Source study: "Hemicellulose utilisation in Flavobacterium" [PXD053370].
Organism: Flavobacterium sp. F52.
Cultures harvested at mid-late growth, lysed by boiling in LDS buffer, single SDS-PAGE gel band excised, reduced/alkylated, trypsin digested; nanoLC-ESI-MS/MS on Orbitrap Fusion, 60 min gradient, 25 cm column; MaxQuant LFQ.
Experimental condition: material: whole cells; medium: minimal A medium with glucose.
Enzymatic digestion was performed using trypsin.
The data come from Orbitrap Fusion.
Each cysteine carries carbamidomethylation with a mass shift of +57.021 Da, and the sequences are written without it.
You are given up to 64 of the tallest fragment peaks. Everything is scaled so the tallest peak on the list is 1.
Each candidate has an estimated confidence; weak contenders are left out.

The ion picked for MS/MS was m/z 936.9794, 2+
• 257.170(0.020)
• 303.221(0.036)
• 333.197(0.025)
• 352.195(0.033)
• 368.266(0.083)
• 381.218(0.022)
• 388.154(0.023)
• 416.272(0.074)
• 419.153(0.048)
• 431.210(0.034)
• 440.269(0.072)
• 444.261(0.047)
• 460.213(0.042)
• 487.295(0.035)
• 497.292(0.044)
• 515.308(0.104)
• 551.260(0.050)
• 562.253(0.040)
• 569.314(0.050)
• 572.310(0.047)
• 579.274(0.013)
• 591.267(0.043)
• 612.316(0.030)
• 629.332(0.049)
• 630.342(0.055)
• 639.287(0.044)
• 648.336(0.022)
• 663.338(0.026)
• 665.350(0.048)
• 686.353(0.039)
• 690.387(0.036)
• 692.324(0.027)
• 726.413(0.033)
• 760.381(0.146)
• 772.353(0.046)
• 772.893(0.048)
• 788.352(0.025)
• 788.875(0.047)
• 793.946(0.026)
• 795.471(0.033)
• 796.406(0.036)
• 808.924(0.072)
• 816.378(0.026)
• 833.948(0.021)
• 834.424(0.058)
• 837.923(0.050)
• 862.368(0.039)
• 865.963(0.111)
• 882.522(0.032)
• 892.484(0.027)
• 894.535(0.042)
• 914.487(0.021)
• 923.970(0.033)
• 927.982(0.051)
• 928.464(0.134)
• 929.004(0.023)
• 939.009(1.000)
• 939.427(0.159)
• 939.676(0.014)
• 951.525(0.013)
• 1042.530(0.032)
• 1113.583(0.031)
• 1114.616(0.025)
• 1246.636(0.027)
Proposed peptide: KAMLANMACSLIEHKR (99%)
Modifications: only the fixed ones; Molecular formula: C78H137N25O22S3; Calculated mass: 1871.9532 Da; Precursor mass error: -4.8 ppm; Intensity explained: 22%; Precursor neutral mass: 1871.944 Da; Order taken from the database: K1-L4, H14-R16
Marked peaks:
mz,ion
440.269,y3
444.261,b4
497.292,b5-H2O
515.308,b5
569.314,y4
612.316,b6-NH3
629.332,b6
760.381,b7
795.471,y6
882.522,y7
927.982,parent-H2O^2
928.464,parent-NH3^2
1042.530,y8
1113.583,y9